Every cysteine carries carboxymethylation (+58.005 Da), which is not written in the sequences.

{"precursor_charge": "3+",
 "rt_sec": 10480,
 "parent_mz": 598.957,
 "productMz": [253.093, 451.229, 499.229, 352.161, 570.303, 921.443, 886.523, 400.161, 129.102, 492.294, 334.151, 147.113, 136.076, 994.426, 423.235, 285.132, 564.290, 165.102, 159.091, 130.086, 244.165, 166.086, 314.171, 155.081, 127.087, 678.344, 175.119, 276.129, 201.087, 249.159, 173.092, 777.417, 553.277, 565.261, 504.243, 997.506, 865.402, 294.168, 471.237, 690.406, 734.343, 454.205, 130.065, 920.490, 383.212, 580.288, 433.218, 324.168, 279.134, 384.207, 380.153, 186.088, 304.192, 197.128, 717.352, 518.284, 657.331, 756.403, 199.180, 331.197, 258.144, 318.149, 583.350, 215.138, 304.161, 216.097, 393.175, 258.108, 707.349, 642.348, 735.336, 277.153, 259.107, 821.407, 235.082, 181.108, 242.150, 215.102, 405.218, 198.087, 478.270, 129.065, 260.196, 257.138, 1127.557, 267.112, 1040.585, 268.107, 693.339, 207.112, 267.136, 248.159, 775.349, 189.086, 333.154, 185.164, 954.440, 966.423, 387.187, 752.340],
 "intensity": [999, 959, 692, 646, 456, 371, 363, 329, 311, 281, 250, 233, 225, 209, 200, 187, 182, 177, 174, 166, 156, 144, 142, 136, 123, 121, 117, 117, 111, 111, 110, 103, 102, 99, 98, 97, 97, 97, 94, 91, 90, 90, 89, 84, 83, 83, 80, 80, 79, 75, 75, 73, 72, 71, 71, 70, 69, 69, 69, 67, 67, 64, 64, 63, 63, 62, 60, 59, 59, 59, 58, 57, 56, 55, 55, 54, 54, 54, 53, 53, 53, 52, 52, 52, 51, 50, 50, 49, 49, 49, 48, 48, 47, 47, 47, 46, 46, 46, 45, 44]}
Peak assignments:
166.086 y1 +F
267.136 y2 +T
553.277 y15^3+
294.168 b2 +HR
657.331 b5 +PHE
756.403 b6 +V
1127.557 b10
564.290 b10^2+
393.175 y4-H2O
159.091 Imm-W
Assignment: HRPHEVGSVQWAGSTF - tentative
Neutral mass: 1793.849 Da

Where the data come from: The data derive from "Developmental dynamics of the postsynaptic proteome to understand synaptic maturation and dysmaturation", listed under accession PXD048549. Species in the dataset: Callithrix jacchus and Mus musculus. The peptides result from digestion with trypsin. Instrument: Q Exactive HF-X; fragmentation: HCD.